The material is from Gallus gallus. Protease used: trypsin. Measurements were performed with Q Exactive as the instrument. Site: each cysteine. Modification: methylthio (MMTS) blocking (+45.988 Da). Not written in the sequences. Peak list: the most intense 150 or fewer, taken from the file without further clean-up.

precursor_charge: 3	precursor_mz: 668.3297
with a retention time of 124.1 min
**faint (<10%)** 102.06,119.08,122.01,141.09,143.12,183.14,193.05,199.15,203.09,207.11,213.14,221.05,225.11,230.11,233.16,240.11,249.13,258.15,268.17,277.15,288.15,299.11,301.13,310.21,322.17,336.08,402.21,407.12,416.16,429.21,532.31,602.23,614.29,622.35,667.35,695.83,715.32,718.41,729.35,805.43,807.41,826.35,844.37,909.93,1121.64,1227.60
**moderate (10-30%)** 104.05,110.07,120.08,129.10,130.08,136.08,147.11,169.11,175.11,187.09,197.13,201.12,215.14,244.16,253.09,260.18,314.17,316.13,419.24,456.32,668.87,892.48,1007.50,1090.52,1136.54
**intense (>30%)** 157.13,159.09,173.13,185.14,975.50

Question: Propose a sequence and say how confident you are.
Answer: AIELWYHDPACTTPVLK
Probability: 99%
Lower-ranked matches: none found

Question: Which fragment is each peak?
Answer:
147.11  y1
456.32  y4
807.41  y7
975.50  y9
1090.52  y10
1227.60  y11
614.29  y11++
695.83  y12++
909.93  y15++
314.17  b3
157.13  a2
310.21  internal PVL
416.16  internal YHD
429.21  internal ELW
602.23  internal WYHD
102.06  imm. E
110.07  imm. H
136.08  imm. Y
159.09  imm. W

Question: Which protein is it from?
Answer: Exportin-7 (XPO7, Q5ZLT0), residues 757 to 773.